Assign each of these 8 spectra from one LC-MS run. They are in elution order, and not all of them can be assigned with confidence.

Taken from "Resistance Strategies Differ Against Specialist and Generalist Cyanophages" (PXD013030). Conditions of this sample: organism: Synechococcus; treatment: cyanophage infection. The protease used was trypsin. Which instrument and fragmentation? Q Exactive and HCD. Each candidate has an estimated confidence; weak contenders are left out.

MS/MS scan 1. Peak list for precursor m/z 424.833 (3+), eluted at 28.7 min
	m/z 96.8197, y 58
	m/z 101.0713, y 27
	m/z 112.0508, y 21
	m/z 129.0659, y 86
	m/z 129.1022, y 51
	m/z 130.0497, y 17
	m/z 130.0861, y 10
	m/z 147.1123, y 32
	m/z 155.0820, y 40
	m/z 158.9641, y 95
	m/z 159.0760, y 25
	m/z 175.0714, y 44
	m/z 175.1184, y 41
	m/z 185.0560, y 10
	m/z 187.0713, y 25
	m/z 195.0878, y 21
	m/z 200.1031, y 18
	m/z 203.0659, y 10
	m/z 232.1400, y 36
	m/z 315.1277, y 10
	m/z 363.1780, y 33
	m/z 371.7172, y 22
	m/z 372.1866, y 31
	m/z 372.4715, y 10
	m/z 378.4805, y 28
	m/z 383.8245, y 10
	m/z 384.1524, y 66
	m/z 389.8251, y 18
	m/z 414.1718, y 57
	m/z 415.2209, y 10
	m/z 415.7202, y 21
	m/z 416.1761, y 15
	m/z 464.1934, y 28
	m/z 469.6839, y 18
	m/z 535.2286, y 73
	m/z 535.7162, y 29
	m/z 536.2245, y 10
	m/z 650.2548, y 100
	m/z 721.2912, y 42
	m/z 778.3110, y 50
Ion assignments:
* 175.1184 = y1
* 232.1400 = y2
* 414.1718 = y9(2+)
* 535.7162 = y12(2+)
* 203.0659 = b2
* 469.6839 = y10-H2O(2+)
* 185.0560 = b2-H2O
* 175.0714 = a2
Suggested sequence: DSGGEGGGGHDDGR (strong)
Matched intensity: 18%; Stretches of unproven order: D1-S2, G3-E5, G6-D12

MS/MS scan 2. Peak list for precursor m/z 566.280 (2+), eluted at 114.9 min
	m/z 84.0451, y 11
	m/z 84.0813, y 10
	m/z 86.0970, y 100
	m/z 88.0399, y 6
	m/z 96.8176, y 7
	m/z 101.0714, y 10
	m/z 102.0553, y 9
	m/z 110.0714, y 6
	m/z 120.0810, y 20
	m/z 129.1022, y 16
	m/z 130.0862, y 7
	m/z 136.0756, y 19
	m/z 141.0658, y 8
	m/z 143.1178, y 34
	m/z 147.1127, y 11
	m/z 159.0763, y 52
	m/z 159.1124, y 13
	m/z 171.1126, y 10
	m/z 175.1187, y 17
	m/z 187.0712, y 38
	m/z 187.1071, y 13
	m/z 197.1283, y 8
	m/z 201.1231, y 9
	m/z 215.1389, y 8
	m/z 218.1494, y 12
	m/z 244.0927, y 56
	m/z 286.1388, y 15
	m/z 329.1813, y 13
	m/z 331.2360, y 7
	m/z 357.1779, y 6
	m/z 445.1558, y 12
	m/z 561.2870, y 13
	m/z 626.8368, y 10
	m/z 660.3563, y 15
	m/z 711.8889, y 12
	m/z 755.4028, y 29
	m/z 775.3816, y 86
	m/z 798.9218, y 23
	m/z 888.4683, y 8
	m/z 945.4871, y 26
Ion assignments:
* 147.1127 = y1
* 218.1494 = y2
* 331.2360 = y3
* 561.2870 = y5
* 660.3563 = y6
* 775.3816 = y7
* 888.4683 = y8
* 945.4871 = y9
* 187.0712 = b2
* 244.0927 = b3
* 357.1779 = b4
* 129.1022 = y1-H2O
* 130.0862 = y1-NH3
* 201.1231 = y2-NH3
* 88.0399 = a1
* 159.0763 = a2
* 329.1813 = a4
* 143.1178 = int(GI-CO)
* 171.1126 = int(GI)
* 286.1388 = int(GID)
* 445.1558 = int(DVDD)
* 84.0813 = K-NH3 immonium
* 86.0970 = L/I immonium
Suggested sequence: DAGIDVDDIAK (very strong)
Matched intensity: 72%; Stretches of unproven order: D1-A2

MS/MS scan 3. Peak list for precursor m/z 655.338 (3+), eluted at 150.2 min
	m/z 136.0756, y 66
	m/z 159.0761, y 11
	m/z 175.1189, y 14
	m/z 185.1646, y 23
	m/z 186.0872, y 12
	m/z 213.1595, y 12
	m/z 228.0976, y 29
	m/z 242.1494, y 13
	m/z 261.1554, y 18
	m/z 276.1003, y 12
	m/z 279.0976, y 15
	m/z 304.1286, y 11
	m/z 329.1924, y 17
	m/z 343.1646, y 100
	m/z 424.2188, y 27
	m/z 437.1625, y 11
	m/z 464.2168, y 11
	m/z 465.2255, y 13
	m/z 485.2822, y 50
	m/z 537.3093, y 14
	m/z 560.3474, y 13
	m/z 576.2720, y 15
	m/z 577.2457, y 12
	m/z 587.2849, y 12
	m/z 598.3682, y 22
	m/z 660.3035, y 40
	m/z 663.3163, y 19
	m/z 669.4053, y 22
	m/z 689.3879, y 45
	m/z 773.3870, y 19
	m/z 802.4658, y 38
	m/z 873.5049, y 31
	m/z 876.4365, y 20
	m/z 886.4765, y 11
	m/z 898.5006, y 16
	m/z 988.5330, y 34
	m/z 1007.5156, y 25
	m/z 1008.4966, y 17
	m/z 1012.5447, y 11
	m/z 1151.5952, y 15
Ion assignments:
* 876.4365 = y15(2+)
* 213.1595 = b2
* 424.2188 = b8-H2O(2+)
* 185.1646 = a2
Suggested sequence: VLVEAHSEPSELLEHFK (weak)
Looks chimeric with: ASYDAIESLVNK [z=2] - b2 159.0761, y2 261.1554, y6 689.3879, y7 802.4658, y8 873.5049, y9 988.5330, y10 1151.5952

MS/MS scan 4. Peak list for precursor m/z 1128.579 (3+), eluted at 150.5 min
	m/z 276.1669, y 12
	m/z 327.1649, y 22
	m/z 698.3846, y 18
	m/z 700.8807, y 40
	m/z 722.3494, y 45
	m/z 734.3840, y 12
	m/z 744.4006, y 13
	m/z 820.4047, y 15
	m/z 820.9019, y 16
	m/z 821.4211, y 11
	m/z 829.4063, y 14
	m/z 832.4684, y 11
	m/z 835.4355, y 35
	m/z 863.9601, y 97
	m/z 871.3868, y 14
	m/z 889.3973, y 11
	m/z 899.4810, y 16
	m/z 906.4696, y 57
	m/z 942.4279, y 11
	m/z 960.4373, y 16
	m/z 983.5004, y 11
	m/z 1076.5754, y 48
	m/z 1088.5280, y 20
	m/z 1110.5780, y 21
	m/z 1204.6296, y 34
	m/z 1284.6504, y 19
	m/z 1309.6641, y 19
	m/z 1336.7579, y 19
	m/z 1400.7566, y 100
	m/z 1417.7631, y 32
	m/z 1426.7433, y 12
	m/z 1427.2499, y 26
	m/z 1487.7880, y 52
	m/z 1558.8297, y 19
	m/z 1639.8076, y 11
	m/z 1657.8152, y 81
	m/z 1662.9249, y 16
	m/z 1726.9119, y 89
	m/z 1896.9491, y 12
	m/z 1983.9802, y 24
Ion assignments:
* 276.1669 = y2
* 722.3494 = y6
* 835.4355 = y7
* 906.4696 = y8
* 1076.5754 = y10
* 1204.6296 = y11
* 1400.7566 = y13
* 700.8807 = y13(2+)
* 1487.7880 = y14
* 744.4006 = y14(2+)
* 1558.8297 = y15
* 1726.9119 = y17
* 863.9601 = y17(2+)
* 899.4810 = y18(2+)
* 1426.7433 = y30(2+)
* 889.3973 = b12
* 960.4373 = b13
* 1088.5280 = b14
* 1284.6504 = b16
* 1657.8152 = b20
* 829.4063 = b20(2+)
* 1896.9491 = b23
* 1983.9802 = b24
* 1336.7579 = y13-CH4SO
* 1662.9249 = y17-CH4SO
* 871.3868 = b12-H2O
* 942.4279 = b13-H2O
* 1639.8076 = b20-H2O
* 820.4047 = b20-H2O(2+)
* 820.9019 = b20-NH3(2+)
* 327.1649 = int(PAAS)
* 1427.2499 = y30(2+) 13C
Suggested sequence: SAASGSAGGGSVAKPVSNTAPAASPVQGIALGM[+15.9949]IETR (strong)
Matched intensity: 88%; Stretches of unproven order: S1-A7, G8-V12, P15-V16, S17-T19, P21-A22, P25-V26, G28-I29, G32-E35, T36-R37

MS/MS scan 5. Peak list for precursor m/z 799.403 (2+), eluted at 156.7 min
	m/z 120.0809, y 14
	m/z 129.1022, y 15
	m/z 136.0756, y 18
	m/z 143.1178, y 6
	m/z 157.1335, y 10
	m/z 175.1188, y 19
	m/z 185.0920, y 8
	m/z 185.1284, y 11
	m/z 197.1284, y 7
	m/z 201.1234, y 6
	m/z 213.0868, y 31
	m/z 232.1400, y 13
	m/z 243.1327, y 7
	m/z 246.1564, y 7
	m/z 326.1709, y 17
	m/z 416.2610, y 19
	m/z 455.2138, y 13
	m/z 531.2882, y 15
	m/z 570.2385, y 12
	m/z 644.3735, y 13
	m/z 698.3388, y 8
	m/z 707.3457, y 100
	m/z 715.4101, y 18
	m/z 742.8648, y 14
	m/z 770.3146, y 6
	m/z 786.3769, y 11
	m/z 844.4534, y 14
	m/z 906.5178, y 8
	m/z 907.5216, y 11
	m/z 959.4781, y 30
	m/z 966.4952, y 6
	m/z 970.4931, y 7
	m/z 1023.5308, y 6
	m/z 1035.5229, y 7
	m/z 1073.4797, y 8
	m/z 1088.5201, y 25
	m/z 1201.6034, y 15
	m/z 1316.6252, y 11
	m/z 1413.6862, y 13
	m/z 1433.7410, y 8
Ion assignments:
* 175.1188 = y1
* 246.1564 = y2
* 416.2610 = y4
* 531.2882 = y5
* 644.3735 = y6
* 715.4101 = y7
* 844.4534 = y8
* 959.4781 = y9
* 1088.5201 = y10
* 1201.6034 = y11
* 1316.6252 = y12
* 1413.6862 = y13
* 707.3457 = y13(2+)
* 742.8648 = y14(2+)
* 185.1284 = b2
* 698.3388 = y13-H2O(2+)
* 157.1335 = a2
* 185.0920 = int(PD-CO)
* 213.0868 = int(PD)
* 243.1327 = int(LE)
* 326.1709 = int(PDL)
* 455.2138 = int(PDLE)
* 570.2385 = int(PDLED)
Suggested sequence: IAPDLEDEAIDGIAR (very strong)
Matched intensity: 73%; Stretches of unproven order: G12-I13

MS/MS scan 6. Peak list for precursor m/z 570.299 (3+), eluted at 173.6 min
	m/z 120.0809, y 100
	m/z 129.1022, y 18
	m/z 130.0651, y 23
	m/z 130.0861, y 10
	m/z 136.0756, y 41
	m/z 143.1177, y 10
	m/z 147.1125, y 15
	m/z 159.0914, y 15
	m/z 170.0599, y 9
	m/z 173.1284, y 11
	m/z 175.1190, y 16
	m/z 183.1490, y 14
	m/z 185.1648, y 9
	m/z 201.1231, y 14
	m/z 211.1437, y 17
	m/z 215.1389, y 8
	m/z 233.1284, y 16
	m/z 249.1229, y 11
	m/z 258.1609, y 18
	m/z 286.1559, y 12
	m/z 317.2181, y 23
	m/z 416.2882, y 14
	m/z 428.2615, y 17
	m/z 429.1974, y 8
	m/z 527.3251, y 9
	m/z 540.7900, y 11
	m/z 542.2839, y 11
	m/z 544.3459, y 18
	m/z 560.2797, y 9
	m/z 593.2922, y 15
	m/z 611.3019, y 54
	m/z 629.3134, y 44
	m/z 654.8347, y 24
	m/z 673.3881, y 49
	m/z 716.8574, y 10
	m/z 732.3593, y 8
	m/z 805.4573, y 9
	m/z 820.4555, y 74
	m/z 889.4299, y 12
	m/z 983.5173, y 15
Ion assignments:
* 147.1125 = y1
* 317.2181 = y3
* 416.2882 = y4
* 544.3459 = y5
* 673.3881 = y6
* 820.4555 = y7
* 983.5173 = y8
* 540.7900 = y9(2+)
* 429.1974 = b4
* 542.2839 = b5
* 629.3134 = b6
* 889.4299 = b8
* 129.1022 = y1-H2O
* 130.0861 = y1-NH3
* 611.3019 = b6-H2O
* 173.1284 = int(LS-CO)
* 201.1231 = int(LS)
* 215.1389 = int(TL)
* 120.0809 = F immonium
* 136.0756 = Y immonium
Suggested sequence: TPETLSPYFEQVGLK (very strong)
Matched intensity: 67%; Stretches of unproven order: T1-T4, G13-L14

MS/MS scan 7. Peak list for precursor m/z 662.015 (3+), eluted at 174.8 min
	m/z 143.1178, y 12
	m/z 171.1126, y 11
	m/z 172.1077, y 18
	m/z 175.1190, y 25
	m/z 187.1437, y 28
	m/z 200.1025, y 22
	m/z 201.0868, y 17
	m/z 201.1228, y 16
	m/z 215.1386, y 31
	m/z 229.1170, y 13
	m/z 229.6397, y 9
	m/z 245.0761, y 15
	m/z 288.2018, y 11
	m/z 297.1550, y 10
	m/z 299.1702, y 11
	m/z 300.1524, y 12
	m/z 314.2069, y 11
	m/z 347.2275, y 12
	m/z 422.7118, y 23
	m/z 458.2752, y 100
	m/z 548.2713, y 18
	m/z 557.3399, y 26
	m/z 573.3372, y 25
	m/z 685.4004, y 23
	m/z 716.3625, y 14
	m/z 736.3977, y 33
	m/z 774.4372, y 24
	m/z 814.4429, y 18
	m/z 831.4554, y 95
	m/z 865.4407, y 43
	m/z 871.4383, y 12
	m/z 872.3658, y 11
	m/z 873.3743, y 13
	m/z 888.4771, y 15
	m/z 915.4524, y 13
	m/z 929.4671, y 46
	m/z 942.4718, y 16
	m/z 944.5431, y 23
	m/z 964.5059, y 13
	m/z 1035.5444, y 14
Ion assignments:
* 175.1190 = y1
* 458.2752 = y4
* 229.6397 = y4(2+)
* 557.3399 = y5
* 685.4004 = y6
* 814.4429 = y7
* 929.4671 = y8
* 215.1386 = b2
* 314.2069 = b3
* 871.4383 = b8
* 942.4718 = b9
* 172.1077 = y3-H2O(2+)
* 187.1437 = a2
* 201.0868 = int(AE)
* 201.1228 = int(ID-CO)
* 229.1170 = int(ID)
* 245.0761 = int(ED)
* 300.1524 = int(AID)
Suggested sequence: TLVLEDAEAIDEQVPSVR (very strong)
Matched intensity: 48%; Stretches of unproven order: T1-L2, L4-E8, P15-V17

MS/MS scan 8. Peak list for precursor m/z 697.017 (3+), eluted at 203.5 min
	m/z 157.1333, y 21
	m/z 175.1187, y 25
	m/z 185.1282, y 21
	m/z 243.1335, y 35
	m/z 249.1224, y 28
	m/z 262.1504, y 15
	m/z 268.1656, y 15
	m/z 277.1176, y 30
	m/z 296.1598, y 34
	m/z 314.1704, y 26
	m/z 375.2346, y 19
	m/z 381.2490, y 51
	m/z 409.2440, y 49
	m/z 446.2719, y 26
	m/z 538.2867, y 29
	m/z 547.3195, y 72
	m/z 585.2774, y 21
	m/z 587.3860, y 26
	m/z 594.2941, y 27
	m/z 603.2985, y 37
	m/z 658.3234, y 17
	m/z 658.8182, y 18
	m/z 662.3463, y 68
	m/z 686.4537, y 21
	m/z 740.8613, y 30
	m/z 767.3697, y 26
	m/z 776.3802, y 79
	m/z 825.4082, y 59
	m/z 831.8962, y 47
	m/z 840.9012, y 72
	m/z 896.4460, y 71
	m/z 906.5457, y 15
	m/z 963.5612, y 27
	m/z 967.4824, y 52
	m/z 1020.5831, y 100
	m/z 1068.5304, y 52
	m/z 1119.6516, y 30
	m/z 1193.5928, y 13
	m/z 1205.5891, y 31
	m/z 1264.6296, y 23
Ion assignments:
* 175.1187 = y1
* 262.1504 = y2
* 375.2346 = y3
* 446.2719 = y4
* 547.3195 = y5
* 662.3463 = y6
* 825.4082 = y7
* 896.4460 = y8
* 967.4824 = y9
* 1068.5304 = y10
* 1205.5891 = y11
* 603.2985 = y11(2+)
* 740.8613 = y13(2+)
* 776.3802 = y14(2+)
* 840.9012 = y15(2+)
* 296.1598 = b3
* 409.2440 = b4
* 538.2867 = b5
* 1193.5928 = b11
* 1264.6296 = b12
* 594.2941 = y11-H2O(2+)
* 658.3234 = y12-H2O(2+)
* 658.8182 = y12-NH3(2+)
* 767.3697 = y14-H2O(2+)
* 831.8962 = y15-H2O(2+)
* 268.1656 = a3
* 381.2490 = a4
* 157.1333 = int(LA-CO)
* 185.1282 = int(LA)
* 243.1335 = int(LE)
* 314.1704 = int(ALE)
Suggested sequence: [-17.0265]-QLALEAFQHTAAYDTAISR (very strong)
Matched intensity: 80%; Stretches of unproven order: Q1-A3, F7-Q8